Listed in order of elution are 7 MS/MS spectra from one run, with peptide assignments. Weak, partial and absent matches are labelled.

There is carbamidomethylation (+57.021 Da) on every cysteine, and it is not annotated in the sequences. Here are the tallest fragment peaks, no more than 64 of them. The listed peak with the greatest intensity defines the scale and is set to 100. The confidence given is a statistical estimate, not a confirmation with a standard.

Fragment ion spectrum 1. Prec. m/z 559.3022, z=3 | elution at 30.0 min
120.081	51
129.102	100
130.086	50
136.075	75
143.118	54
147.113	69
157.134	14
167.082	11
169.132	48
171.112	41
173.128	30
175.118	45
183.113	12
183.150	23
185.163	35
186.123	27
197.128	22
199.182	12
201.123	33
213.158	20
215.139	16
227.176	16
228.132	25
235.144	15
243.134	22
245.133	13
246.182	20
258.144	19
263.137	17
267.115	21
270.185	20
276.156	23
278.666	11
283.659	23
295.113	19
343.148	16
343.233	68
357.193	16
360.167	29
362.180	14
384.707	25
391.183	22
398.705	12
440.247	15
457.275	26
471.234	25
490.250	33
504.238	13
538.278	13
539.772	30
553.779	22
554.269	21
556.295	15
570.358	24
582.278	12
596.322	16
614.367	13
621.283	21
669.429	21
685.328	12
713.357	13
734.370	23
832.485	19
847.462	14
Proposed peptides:
* M[Oxidation]GVGKLE[Dehydrated]MYVLNPVK: weak, 50%
* MGVGKLE[Dehydrated]M[Oxidation]YVLNPVK: very weak, 25%
Same sequence; the site is what is uncertain.
Peak identities (first sequence):
120.081	51 ?
129.102	100 y1-H2O
130.086	50 y1-NH3
136.075	75 Imm-Y
143.118	54 ?
147.113	69 y1
157.134	14 ?
167.082	11 ?
169.132	48 ?
171.112	41 ?
173.128	30 ?
175.118	45 ?
183.113	12 ?
183.150	23 ?
185.163	35 ?
186.123	27 ?
197.128	22 ?
199.182	12 ?
201.123	33 ?
213.158	20 ?
215.139	16 ?
227.176	16 ?
228.132	25 ?
235.144	15 ?
243.134	22 ?
245.133	13 b5²⁺
246.182	20 y2
258.144	19 ?
263.137	17 ?
267.115	21 ?
270.185	20 ?
276.156	23 ?
278.666	11 ?
283.659	23 ?
295.113	19 ?
343.148	16 b4-H2O
343.233	68 y3
357.193	16 b7²⁺
360.167	29 ?
362.180	14 ?
384.707	25 ?
391.183	22 ?
398.705	12 ?
440.247	15 y4-NH3
457.275	26 y4
471.234	25 b5-H2O
490.250	33 ?
504.238	13 b9²⁺
538.278	13 ?
539.772	30 ?
553.779	22 b10²⁺
554.269	21 ?
556.295	15 ?
570.358	24 y5
582.278	12 ?
596.322	16 ?
614.367	13 ?
621.283	21 ?
669.429	21 y6
685.328	12 ?
713.357	13 b7
734.370	23 ?
832.485	19 y7
847.462	14 ?

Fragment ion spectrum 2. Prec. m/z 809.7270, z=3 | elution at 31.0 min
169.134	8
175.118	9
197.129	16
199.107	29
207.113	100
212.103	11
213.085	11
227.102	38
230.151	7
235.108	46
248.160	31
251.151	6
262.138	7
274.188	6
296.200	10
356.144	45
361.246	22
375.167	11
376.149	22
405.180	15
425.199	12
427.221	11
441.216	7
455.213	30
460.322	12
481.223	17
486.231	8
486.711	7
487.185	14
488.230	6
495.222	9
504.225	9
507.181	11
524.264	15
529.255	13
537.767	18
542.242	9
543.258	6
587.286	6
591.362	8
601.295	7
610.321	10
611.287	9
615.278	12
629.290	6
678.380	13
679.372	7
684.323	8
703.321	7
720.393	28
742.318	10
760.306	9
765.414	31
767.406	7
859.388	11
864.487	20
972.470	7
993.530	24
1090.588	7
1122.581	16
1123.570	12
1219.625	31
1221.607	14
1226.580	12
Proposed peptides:
* M[Oxidation]DLE[Dehydrated]KPNYIVPDYMPVVYDK: very weak, 35%
* M[Oxidation]D[Dehydrated]LEKPNYIVPDYMPVVYDK: very weak, 5%
Same sequence; the site is what is uncertain.
Peak identities (first sequence):
169.134	8 ?
175.118	9 ?
197.129	16 ?
199.107	29 ?
207.113	100 ?
212.103	11 ?
213.085	11 ?
227.102	38 ?
230.151	7 ?
235.108	46 ?
248.160	31 ?
251.151	6 ?
262.138	7 y2
274.188	6 ?
296.200	10 ?
356.144	45 ?
361.246	22 ?
375.167	11 ?
376.149	22 b3
405.180	15 b7-NH3²⁺
425.199	12 y3
427.221	11 ?
441.216	7 ?
455.213	30 ?
460.322	12 ?
481.223	17 ?
486.231	8 ?
486.711	7 b8-NH3²⁺
487.185	14 b4
488.230	6 ?
495.222	9 b8²⁺
504.225	9 ?
507.181	11 ?
524.264	15 y4
529.255	13 ?
537.767	18 ?
542.242	9 ?
543.258	6 b9-NH3²⁺
587.286	6 a5
591.362	8 ?
601.295	7 b10²⁺
610.321	10 ?
611.287	9 ?
615.278	12 b5
629.290	6 ?
678.380	13 ?
679.372	7 ?
684.323	8 ?
703.321	7 ?
720.393	28 y6
742.318	10 ?
760.306	9 ?
765.414	31 ?
767.406	7 ?
859.388	11 ?
864.487	20 ?
972.470	7 ?
993.530	24 ?
1090.588	7 ?
1122.581	16 ?
1123.570	12 ?
1219.625	31 ?
1221.607	14 ?
1226.580	12 y10

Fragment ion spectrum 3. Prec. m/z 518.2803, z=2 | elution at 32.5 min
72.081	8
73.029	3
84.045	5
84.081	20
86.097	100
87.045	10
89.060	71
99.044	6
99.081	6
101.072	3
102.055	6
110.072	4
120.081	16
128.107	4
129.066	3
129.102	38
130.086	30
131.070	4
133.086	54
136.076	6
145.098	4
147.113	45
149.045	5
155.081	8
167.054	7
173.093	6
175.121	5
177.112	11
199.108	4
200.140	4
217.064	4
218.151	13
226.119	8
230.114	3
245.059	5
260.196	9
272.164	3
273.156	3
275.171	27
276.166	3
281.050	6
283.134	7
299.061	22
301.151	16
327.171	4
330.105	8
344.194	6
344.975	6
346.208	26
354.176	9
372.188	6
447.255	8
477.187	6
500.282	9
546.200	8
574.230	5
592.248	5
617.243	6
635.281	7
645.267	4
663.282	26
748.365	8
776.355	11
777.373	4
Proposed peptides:
* M[Oxidation]D[Dehydrated]LFSALIK: weak, 60%
Peak identities:
72.081	8 ?
73.029	3 ?
84.045	5 ?
84.081	20 Imm-K-NH3
86.097	100 Imm-L/I
87.045	10 ?
89.060	71 ?
99.044	6 ?
99.081	6 ?
101.072	3 ?
102.055	6 ?
110.072	4 ?
120.081	16 Imm-F
128.107	4 ?
129.066	3 ?
129.102	38 y1-H2O
130.086	30 y1-NH3
131.070	4 ?
133.086	54 ?
136.076	6 ?
145.098	4 ?
147.113	45 y1
149.045	5 ?
155.081	8 ?
167.054	7 ?
173.093	6 ?
175.121	5 ?
177.112	11 ?
199.108	4 ?
200.140	4 ?
217.064	4 a2
218.151	13 ?
226.119	8 ?
230.114	3 ?
245.059	5 b2
260.196	9 y2
272.164	3 ?
273.156	3 ?
275.171	27 ?
276.166	3 ?
281.050	6 ?
283.134	7 ?
299.061	22 ?
301.151	16 ?
327.171	4 ?
330.105	8 ?
344.194	6 ?
344.975	6 ?
346.208	26 ?
354.176	9 ?
372.188	6 ?
447.255	8 ?
477.187	6 ?
500.282	9 ?
546.200	8 ?
574.230	5 b5-H2O
592.248	5 b5
617.243	6 ?
635.281	7 a6
645.267	4 b6-H2O
663.282	26 b6
748.365	8 a7
776.355	11 b7
777.373	4 ?

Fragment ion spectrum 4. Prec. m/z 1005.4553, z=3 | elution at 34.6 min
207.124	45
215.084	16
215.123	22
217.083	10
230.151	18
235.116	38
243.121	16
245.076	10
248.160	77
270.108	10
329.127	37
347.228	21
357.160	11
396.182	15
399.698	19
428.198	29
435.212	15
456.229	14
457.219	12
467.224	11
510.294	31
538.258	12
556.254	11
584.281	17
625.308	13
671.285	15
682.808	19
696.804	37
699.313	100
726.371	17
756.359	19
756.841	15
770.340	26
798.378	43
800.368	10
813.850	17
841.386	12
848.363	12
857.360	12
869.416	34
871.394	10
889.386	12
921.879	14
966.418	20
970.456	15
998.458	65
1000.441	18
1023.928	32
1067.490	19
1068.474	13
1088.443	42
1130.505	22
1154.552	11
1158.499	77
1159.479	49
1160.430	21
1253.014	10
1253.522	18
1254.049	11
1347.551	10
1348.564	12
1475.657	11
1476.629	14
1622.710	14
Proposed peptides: not identified

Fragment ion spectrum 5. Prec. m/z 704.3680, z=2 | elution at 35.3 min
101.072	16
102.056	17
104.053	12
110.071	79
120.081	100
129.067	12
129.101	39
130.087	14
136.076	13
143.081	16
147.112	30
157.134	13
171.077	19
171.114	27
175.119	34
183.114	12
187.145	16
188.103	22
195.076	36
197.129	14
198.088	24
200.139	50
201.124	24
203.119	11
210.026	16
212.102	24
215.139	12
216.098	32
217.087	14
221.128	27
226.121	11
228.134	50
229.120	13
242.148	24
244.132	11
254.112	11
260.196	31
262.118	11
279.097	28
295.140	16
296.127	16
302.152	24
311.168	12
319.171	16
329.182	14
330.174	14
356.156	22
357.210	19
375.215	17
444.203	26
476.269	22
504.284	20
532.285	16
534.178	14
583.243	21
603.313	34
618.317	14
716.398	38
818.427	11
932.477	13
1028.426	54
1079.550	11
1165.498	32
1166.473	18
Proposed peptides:
* NTLFNLSNFLD[Dehydrated]K: strong, 90%
Bonds covered: 9 of 11
Peak identities:
101.072	16 ?
102.056	17 ?
104.053	12 ?
110.071	79 ?
120.081	100 Imm-F
129.067	12 ?
129.101	39 y1-H2O
130.087	14 y1-NH3
136.076	13 ?
143.081	16 ?
147.112	30 y1
157.134	13 ?
171.077	19 ?
171.114	27 ?
175.119	34 ?
183.114	12 ?
187.145	16 ?
188.103	22 a2
195.076	36 ?
197.129	14 ?
198.088	24 b2-H2O
200.139	50 ?
201.124	24 ?
203.119	11 ?
210.026	16 ?
212.102	24 ?
215.139	12 ?
216.098	32 b2
217.087	14 ?
221.128	27 ?
226.121	11 y2-H2O
228.134	50 ?
229.120	13 ?
242.148	24 ?
244.132	11 y2
254.112	11 ?
260.196	31 ?
262.118	11 ?
279.097	28 ?
295.140	16 ?
296.127	16 ?
302.152	24 ?
311.168	12 b3-H2O
319.171	16 ?
329.182	14 b3
330.174	14 ?
356.156	22 ?
357.210	19 y3
375.215	17 ?
444.203	26 ?
476.269	22 ?
504.284	20 y4
532.285	16 ?
534.178	14 ?
583.243	21 ?
603.313	34 ?
618.317	14 y5
716.398	38 ?
818.427	11 y7
932.477	13 y8
1028.426	54 ?
1079.550	11 y9
1165.498	32 ?
1166.473	18 ?

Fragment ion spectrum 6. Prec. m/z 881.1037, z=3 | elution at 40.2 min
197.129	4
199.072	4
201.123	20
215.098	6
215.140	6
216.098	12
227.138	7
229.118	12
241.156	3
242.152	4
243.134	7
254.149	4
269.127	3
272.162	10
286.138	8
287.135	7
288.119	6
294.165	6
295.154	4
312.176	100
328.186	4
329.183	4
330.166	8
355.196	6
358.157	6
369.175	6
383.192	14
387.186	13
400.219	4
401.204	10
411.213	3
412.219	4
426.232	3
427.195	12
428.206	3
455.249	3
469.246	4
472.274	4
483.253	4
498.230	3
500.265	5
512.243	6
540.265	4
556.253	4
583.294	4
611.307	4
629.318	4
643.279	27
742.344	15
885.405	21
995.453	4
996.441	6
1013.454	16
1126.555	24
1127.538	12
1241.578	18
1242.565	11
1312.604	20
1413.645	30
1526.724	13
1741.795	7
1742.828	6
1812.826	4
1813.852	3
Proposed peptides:
* TAVDLESLASQLTADLQE[Methyl]VSEDHR: strong, 90%
Bonds covered: 15 of 23; Organism: Mus musculus
Peak identities:
197.129	4 int. LT-H2O
199.072	4 ?
201.123	20 int. SL
215.098	6 ?
215.140	6 int. LT
216.098	12 int. SQ
227.138	7 ?
229.118	12 int. DL
241.156	3 ?
242.152	4 ?
243.134	7 int. LE
254.149	4 b3-H2O
269.127	3 ?
272.162	10 b3
286.138	8 int. AVD
287.135	7 int. ASQ
288.119	6 int. TAD
294.165	6 y2-H2O
295.154	4 y2-NH3
312.176	100 y2
328.186	4 int. VDL
329.183	4 int. SQL
330.166	8 int. LES
355.196	6 ?
358.157	6 ?
369.175	6 b4-H2O
383.192	14 ?
387.186	13 b4
400.219	4 int. LASQ
401.204	10 int. ESLA
411.213	3 ?
412.219	4 ?
426.232	3 ?
427.195	12 ?
428.206	3 ?
455.249	3 ?
469.246	4 ?
472.274	4 a5
483.253	4 ?
498.230	3 y8-H2O²⁺
500.265	5 b5
512.243	6 ?
540.265	4 ?
556.253	4 y4
583.294	4 ?
611.307	4 b6-H2O
629.318	4 b6
643.279	27 y5
742.344	15 y6
885.405	21 y7
995.453	4 y8-H2O
996.441	6 y8-NH3
1013.454	16 y8
1126.555	24 y9
1127.538	12 ?
1241.578	18 y10
1242.565	11 ?
1312.604	20 y11
1413.645	30 y12
1526.724	13 y13
1741.795	7 ?
1742.828	6 ?
1812.826	4 ?
1813.852	3 ?

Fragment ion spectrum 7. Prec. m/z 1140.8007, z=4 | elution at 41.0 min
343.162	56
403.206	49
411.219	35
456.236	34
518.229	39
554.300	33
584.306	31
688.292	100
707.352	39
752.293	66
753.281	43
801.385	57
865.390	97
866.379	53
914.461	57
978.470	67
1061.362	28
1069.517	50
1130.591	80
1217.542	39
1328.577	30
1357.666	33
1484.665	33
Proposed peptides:
* AAHDLLDIEGEPALDCRPIQETTDSISSRFQNLSCSLDER as its M+1 isotope: very weak, 30%
* FLQDTDMEQGFSGGFPISKPDGISEREQDLQVFDLESKNR: very weak, 20%
Different peptides fit this precursor.
Peak identities (first sequence):
343.162	56 ?
403.206	49 ?
411.219	35 ?
456.236	34 ?
518.229	39 ?
554.300	33 ?
584.306	31 ?
688.292	100 ?
707.352	39 ?
752.293	66 ?
753.281	43 ?
801.385	57 ?
865.390	97 ?
866.379	53 y7
914.461	57 ?
978.470	67 b9
1061.362	28 ?
1069.517	50 ?
1130.591	80 ?
1217.542	39 ?
1328.577	30 ?
1357.666	33 ?
1484.665	33 ?

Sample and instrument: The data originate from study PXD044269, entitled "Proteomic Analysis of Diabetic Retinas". Taxonomy: Mus musculus. Experimental condition: strain: C57BL/6J; material: retina; extract: global proteome (no glycan enrichment). Protein cleavage by trypsin. Acquisition: HCD on LTQ Orbitrap Velos.